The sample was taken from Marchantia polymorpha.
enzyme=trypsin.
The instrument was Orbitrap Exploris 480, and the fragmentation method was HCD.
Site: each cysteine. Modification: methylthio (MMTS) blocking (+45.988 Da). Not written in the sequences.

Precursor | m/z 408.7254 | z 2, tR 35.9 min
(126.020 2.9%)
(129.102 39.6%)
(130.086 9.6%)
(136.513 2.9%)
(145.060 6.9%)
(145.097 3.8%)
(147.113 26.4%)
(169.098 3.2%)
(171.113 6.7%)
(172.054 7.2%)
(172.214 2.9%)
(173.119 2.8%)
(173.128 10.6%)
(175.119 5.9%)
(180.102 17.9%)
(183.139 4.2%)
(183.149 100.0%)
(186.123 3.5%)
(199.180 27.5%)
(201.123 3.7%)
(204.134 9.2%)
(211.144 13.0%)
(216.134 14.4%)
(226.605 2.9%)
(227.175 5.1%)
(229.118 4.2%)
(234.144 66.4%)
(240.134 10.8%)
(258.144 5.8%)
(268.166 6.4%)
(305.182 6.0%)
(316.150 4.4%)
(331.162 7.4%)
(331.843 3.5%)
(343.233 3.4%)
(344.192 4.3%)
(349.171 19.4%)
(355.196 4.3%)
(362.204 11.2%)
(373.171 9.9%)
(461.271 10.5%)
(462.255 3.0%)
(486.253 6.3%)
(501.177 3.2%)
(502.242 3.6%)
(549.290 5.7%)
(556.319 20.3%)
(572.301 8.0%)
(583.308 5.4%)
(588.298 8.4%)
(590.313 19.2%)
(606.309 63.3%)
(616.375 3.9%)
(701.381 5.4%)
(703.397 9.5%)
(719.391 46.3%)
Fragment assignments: 129.102 y(1)-H2O, 130.086 y(1)-NH3, 145.060 int(GS), 147.113 y(1), 171.113 int(LG), 173.128 int(SL-CO), 183.149 a(2), 201.123 int(SL), 211.144 b(2), 216.134 y(2)-H2O, 229.118 int(LD), 234.144 y(2), 240.134 int(LGS-H2O), 258.144 int(LGS), 268.166 b(3), 316.150 int(SLD), 331.162 y(3)-H2O, 349.171 y(3), 355.196 b(4), 373.171 int(GSLD), 462.255 y(4), 549.290 y(5), 583.308 b(6), 588.298 y(6)-H2O, 606.309 y(6), 701.381 y(7)-H2O, 719.391 y(7)
First choice: PLGSLDSK, secure
Formula: C35H61N9O13
Calculated monoisotopic mass: 815.4389 Da
Explained intensity: 70%
Cleavages seen: 7 of 7
Observed mass: 815.436 Da
Stretches of unproven order: none